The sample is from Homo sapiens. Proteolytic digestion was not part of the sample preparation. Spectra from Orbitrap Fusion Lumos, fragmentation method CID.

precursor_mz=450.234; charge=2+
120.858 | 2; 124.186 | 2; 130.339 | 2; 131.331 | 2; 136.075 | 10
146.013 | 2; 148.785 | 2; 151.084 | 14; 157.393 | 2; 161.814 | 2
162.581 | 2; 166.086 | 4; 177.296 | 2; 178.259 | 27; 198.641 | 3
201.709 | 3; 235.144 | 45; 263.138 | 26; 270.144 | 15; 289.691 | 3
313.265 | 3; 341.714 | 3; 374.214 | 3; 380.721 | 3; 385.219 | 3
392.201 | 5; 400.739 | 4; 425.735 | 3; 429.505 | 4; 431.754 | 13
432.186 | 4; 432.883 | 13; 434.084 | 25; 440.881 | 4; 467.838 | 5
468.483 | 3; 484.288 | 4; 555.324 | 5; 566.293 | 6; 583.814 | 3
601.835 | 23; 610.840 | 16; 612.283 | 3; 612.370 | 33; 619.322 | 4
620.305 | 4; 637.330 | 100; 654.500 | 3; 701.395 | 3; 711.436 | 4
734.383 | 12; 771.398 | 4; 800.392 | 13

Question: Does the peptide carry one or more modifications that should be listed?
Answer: None.

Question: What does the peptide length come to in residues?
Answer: Its length is 8 residues.

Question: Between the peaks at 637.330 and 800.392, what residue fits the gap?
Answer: Subtraction gives 163.062, which matches the residue mass of tyrosine (Y) (163.063).

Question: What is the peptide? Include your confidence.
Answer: VYAKANSF [high, 90%]; else VYEVRSF [very low, 5%]
The evidence is split between these peptides.

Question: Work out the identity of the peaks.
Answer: 136.075 is imm. Y, 166.086 is y1, 235.144 is a2, 263.138 is b2, 385.219 is int. AKAN, 566.293 is y5, 619.322 is y6-H2O, 620.305 is y6-NH3, 637.330 is y6, 734.383 is b7, 800.392 is y7